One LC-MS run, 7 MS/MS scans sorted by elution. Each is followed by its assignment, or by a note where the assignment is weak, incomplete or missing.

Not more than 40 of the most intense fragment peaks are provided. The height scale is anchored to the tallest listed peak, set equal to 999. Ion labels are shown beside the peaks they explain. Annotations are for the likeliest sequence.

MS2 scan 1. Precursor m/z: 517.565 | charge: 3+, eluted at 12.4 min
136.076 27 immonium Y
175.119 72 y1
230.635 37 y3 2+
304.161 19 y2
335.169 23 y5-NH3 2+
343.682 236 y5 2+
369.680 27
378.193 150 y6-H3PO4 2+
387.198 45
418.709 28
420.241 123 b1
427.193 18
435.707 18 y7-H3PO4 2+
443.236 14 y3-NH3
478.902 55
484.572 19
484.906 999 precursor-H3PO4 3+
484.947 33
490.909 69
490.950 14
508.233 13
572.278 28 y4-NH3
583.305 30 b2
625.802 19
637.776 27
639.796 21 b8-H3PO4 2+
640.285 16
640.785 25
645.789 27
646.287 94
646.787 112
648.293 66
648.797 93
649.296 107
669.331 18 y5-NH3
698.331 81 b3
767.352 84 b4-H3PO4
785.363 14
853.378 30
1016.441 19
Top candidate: [+304.2071]-DYDS[+79.9663]PERER
Confidence: 99%
Observed mass: 1549.673 Da

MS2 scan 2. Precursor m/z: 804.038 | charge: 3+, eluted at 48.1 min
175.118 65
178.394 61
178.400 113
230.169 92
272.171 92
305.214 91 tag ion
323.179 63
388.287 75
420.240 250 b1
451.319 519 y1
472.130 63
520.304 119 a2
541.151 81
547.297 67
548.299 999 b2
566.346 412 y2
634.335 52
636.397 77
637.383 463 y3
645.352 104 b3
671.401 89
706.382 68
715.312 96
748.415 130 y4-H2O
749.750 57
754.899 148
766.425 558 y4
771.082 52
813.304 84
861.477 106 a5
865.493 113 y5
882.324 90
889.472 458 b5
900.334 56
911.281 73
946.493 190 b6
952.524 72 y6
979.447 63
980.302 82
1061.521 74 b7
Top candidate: [+304.2071]-DQPPFGDS[+79.9663]DDSVEADK[+304.2071]
Confidence: 90%
Next best: [+304.2071]-DQPPFGDSDDS[+79.9663]VEADK[+304.2071] (confidence 5%)
The doubt is over which residue is modified.
Observed mass: 2409.092 Da

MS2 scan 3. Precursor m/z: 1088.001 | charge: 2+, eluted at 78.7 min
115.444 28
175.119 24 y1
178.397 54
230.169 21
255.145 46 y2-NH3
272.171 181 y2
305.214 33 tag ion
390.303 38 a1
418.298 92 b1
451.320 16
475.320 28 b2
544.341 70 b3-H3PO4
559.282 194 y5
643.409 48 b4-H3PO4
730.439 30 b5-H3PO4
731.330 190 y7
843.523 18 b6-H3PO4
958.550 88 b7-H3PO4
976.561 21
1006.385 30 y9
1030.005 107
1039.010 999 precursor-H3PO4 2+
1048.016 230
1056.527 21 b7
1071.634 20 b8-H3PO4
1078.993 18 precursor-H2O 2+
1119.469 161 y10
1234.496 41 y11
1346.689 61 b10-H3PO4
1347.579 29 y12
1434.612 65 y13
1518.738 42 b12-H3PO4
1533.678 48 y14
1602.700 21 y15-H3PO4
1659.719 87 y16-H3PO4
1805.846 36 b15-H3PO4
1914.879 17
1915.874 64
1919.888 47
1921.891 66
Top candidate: [+304.2071]-LGS[+79.9663]VSLDLC[+57.0215]DGDTGEPR
Confidence: 99%
Observed mass: 2173.987 Da

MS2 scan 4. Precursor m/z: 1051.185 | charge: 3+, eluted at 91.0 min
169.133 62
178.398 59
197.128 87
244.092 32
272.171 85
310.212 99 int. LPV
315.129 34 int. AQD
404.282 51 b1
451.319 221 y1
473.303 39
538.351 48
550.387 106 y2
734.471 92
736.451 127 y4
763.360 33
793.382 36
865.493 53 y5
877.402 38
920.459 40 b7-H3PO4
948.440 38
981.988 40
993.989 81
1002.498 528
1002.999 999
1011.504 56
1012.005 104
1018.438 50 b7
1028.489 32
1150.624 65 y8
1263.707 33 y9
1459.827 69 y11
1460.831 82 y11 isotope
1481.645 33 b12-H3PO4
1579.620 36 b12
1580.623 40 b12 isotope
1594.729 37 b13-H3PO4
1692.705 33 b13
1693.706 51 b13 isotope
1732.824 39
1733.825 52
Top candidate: [+304.2071]-VGSSS[+79.9663]SESC[+57.0215]AQDLPVLVGEEGEVK[+304.2071]
Confidence: 30%
Next best: [+304.2071]-VGSS[+79.9663]SSESC[+57.0215]AQDLPVLVGEEGEVK[+304.2071] (confidence 20%); [+304.2071]-VGSSSS[+79.9663]ESC[+57.0215]AQDLPVLVGEEGEVK[+304.2071] (confidence 20%); [+304.2071]-VGS[+79.9663]SSSESC[+57.0215]AQDLPVLVGEEGEVK[+304.2071] (confidence 15%)
The doubt is over which residue is modified.
Observed mass: 3150.533 Da

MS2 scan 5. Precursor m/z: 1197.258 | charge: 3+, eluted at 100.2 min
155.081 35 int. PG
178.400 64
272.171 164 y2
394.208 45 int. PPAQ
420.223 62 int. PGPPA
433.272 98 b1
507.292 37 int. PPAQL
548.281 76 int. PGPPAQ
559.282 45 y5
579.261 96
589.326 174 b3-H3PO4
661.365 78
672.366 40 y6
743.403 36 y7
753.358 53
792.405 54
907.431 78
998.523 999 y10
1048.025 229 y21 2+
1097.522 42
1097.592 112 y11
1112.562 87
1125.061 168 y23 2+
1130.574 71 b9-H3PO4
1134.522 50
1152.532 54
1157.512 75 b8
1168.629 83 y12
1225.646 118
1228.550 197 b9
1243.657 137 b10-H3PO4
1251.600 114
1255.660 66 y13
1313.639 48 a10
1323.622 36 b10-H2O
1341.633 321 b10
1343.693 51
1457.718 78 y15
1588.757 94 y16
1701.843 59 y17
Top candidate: [+304.2071]-QSS[+79.9663]PSTNAALPGPPAQLMDSSAVPGTALGTEPR
Confidence: 80%
Next best: [+304.2071]-QS[+79.9663]SPSTNAALPGPPAQLMDSSAVPGTALGTEPR (confidence 15%)
The doubt is over which residue is modified.
Observed mass: 3588.752 Da

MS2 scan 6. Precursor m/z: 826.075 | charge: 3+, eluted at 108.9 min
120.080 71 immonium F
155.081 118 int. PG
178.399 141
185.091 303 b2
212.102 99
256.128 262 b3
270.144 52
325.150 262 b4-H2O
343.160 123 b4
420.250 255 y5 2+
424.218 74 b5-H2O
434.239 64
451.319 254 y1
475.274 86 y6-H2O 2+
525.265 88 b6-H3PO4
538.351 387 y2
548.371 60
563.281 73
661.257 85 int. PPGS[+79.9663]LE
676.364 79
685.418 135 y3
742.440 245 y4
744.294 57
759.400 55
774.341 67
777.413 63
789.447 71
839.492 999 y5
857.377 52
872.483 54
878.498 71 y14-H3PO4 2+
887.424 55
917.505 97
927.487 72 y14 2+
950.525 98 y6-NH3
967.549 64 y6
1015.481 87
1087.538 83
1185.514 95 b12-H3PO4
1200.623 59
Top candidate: [+42.0106]-AAASVT[+79.9663]PPGS[+79.9663]LELLQPGFSK[+304.2071]
Confidence: 90%
Next best: [+42.0106]-AAAS[+79.9663]VTPPGS[+79.9663]LELLQPGFSK[+304.2071] (confidence 10%)
The doubt is over which residue is modified.
Observed mass: 2475.203 Da

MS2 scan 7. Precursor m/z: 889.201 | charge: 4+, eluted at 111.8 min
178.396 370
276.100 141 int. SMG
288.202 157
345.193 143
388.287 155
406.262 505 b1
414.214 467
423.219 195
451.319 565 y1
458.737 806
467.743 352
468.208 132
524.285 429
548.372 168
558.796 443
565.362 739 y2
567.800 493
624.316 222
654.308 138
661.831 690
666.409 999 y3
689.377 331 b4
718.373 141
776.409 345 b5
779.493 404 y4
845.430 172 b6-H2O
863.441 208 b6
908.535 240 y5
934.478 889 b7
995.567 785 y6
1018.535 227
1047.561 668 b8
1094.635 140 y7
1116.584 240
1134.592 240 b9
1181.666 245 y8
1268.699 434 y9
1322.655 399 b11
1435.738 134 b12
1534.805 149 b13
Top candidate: [+304.2071]-TPGESSAISMGIVSVSS[+79.9663]PDVSSVSELTNK[+304.2071]
Confidence: 70%
Next best: [+304.2071]-TPGESSAISMGIVSVS[+79.9663]SPDVSSVSELTNK[+304.2071] (confidence 20%); [+304.2071]-TPGESSAISMGIVS[+79.9663]VSSPDVSSVSELTNK[+304.2071] (confidence 10%)
The doubt is over which residue is modified.
Observed mass: 3552.775 Da

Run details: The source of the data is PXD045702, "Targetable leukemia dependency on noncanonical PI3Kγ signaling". Organism(s): Homo sapiens. Sample details: extract: phosphopeptide enrichment (Fe-NTA). The protein sample was treated with trypsin for digestion. The instrument in this experiment was Orbitrap Fusion Lumos; ions were fragmented by HCD.